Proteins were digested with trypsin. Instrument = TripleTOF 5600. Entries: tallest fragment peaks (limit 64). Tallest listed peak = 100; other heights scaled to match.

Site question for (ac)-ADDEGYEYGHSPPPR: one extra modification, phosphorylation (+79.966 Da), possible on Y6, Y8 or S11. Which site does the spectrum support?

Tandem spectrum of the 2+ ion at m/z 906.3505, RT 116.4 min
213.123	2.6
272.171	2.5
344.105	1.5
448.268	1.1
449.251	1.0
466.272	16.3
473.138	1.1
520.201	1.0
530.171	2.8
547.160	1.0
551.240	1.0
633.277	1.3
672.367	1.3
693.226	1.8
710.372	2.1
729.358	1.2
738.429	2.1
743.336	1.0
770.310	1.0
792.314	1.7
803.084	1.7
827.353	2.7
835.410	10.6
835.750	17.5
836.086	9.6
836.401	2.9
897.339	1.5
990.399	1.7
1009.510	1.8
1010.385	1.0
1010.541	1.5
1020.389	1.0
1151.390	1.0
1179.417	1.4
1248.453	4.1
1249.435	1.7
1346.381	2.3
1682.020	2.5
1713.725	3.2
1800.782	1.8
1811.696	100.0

y5 at 633.277, y7 at 827.353 and b10 at 1179.417: consistent with S11, not with Y8. Putting the modification on S11 matches b6 at 693.226, y7 at 827.353 and b10 at 1179.417; putting it on Y6 does not. The modification lies on S11, hence (ac)-ADDEGYEYGHS(ph)PPPR.

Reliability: 0.99
What each peak is: 272.171 y2; 344.105 b3; 448.268 y4-H2O; 449.251 y4-NH3; 466.272 y4; 530.171 b5; 633.277 y5; 672.367 y6-H3PO4; 693.226 b6; 743.336 y13-H3PO4++; 770.310 b14-H3PO4++; 792.314 y13++; 827.353 y7; 897.339 precursor-H2O++; 1179.417 b10; 1248.453 b11-H3PO4; 1811.696 precursor